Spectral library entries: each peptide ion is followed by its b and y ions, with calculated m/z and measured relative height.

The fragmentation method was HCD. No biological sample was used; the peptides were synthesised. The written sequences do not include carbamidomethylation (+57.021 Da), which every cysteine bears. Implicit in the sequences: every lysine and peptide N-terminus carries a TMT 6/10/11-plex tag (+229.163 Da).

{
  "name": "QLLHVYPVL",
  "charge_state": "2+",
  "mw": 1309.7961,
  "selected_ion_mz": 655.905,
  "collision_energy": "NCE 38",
  "mz": [231.17, 328.22, 358.23, 361.23, 410.77, 471.31, 491.29, 492.30, 540.82, 584.40, 721.46, 820.52, 983.59],
  "intensity": [6, 21, 8, 100, 24, 17, 5, 9, 1, 52, 31, 13, 5],
  "ion": ["y2", "y3", "b1", "b4^2", "b5^2", "b2", "y4", "b6^2", "b7^2", "b3", "b4", "b5", "b6"]
}

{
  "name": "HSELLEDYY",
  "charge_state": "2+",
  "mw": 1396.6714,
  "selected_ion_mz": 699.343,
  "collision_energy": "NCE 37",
  "mz": [182.08, 345.14, 348.70, 367.23, 405.24, 454.26, 469.76, 527.27, 583.30, 696.39, 809.47, 938.51, 1053.54],
  "intensity": [10, 8, 29, 22, 3, 13, 1, 3, 100, 95, 26, 12, 37],
  "ion": ["y1", "y2", "b4^2", "b1", "b5^2", "b2", "b6^2", "b7^2", "b3", "b4", "b5", "b6", "b7"]
}

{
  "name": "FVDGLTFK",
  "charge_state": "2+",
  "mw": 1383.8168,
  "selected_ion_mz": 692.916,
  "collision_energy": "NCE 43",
  "mz": [376.28, 377.24, 476.31, 523.34, 591.33, 624.39, 648.36, 737.48, 761.44, 794.50, 862.49, 909.52, 1008.59],
  "intensity": [59, 100, 24, 32, 67, 29, 31, 5, 19, 35, 11, 12, 10],
  "ion": ["y1", "b1", "b2", "y2", "b3", "y3", "b4", "y4", "b5", "y5", "b6", "y6", "y7"]
}

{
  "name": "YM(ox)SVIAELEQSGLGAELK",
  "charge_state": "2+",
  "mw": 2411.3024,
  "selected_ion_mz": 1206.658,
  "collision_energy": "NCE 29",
  "mz": [376.28, 393.23, 489.36, 540.27, 618.40, 627.30, 689.44, 726.37, 746.46, 839.45, 859.55, 910.49, 916.57, 1003.60, 1039.53, 1131.66, 1152.62, 1260.70, 1281.66, 1373.78, 1409.72, 1496.75, 1502.83, 1553.77, 1573.86, 1666.86, 1686.95, 1786.02, 1794.91, 1873.05, 1923.96],
  "intensity": [100, 29, 63, 22, 36, 21, 21, 63, 61, 59, 17, 36, 45, 58, 47, 53, 33, 51, 29, 47, 13, 14, 39, 7, 60, 9, 30, 7, 7, 10, 9],
  "ion": ["y1", "b1", "y2", "b2", "y3", "b3", "y4", "b4", "y5", "b5", "y6", "b6", "y7", "y8", "b7", "y9", "b8", "y10", "b9", "y11", "b10", "b11", "y12", "b12", "y13", "b13", "y14", "y15", "b15", "y16", "b16"]
}

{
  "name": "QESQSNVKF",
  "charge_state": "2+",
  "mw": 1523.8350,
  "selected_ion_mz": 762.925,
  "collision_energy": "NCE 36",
  "mz": [358.23, 487.27, 523.34, 574.30, 622.41, 680.39, 702.36, 736.46, 789.39, 823.49, 903.44, 1002.51, 1038.58, 1167.62],
  "intensity": [80, 73, 87, 47, 27, 60, 40, 20, 27, 40, 100, 87, 60, 47],
  "ion": ["b1", "b2", "y2", "b3", "y3", "b8^2", "b4", "y4", "b5", "y5", "b6", "b7", "y7", "y8"]
}

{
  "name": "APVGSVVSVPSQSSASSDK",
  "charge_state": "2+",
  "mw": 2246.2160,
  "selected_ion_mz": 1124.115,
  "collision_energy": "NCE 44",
  "mz": [301.21, 376.28, 398.26, 497.33, 554.35, 578.33, 641.38, 665.37, 736.40, 740.45, 823.44, 839.52, 910.47, 926.55, 1038.53, 1125.56, 1222.61, 1408.71],
  "intensity": [100, 78, 20, 17, 24, 15, 55, 19, 10, 39, 10, 24, 8, 21, 3, 4, 18, 2],
  "ion": ["b1", "y1", "b2", "b3", "b4", "y3", "b5", "y4", "y5", "b6", "y6", "b7", "y7", "b8", "y8", "y9", "y10", "y12"]
}

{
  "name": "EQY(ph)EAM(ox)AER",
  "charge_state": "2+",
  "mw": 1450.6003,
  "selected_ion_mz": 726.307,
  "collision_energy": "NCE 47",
  "mz": [175.12, 304.16, 359.21, 375.20, 487.27, 593.27, 730.30, 859.34, 930.38],
  "intensity": [100, 21, 46, 29, 55, 2, 30, 38, 22],
  "ion": ["y1", "y2", "b1", "y3", "b2", "y5", "b3", "b4", "b5"]
}

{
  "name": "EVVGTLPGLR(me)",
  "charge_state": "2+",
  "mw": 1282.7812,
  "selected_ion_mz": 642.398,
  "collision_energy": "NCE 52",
  "mz": [189.13, 285.19, 302.22, 359.21, 456.29, 458.28, 557.35, 569.38, 614.37, 715.42, 727.45, 828.50],
  "intensity": [53, 12, 2, 100, 8, 47, 17, 2, 23, 10, 1, 1],
  "ion": ["y1", "y5^2", "y2", "b1", "y4", "b2", "b3", "y5", "b4", "b5", "y7", "b6"]
}

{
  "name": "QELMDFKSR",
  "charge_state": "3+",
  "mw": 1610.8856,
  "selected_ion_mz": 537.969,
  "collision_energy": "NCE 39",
  "mz": [120.08, 175.12, 262.15, 358.23, 383.74, 441.26, 487.27, 506.78, 563.32, 600.36, 627.84, 675.88, 719.39, 731.40, 766.48, 846.42],
  "intensity": [9, 21, 2, 14, 100, 7, 30, 2, 14, 19, 9, 9, 14, 7, 5, 33],
  "ion": ["imm. F", "y1", "y2", "b1", "y4^2", "y5^2", "b2", "y6^2", "y7^2", "b3", "y8^2", "b7^2", "b8^2", "b4", "y4", "b5"]
}

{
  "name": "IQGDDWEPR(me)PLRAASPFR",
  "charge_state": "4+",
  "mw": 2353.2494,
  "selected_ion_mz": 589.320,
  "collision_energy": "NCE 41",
  "mz": [175.12, 210.12, 322.19, 343.25, 419.24, 427.92, 470.94, 471.31, 506.27, 507.80, 528.33, 532.96, 571.31, 577.31, 641.38, 643.36, 646.01, 648.35, 671.34, 758.39, 798.94, 856.46, 942.48, 944.47, 1006.51, 1073.51],
  "intensity": [27, 7, 2, 27, 8, 100, 4, 21, 8, 25, 8, 44, 10, 6, 16, 30, 5, 12, 7, 86, 6, 3, 3, 15, 4, 10],
  "ion": ["y1", "y3^2", "y2", "b1", "y3", "y11^3", "y12^3", "b2", "y4", "y9^2", "b3", "y13^3", "y14^3", "y5", "y11^2", "b4", "b15^3", "y6", "y17^3", "b5", "y13^2", "y14^2", "y16^2", "b6", "y17^2", "b7"]
}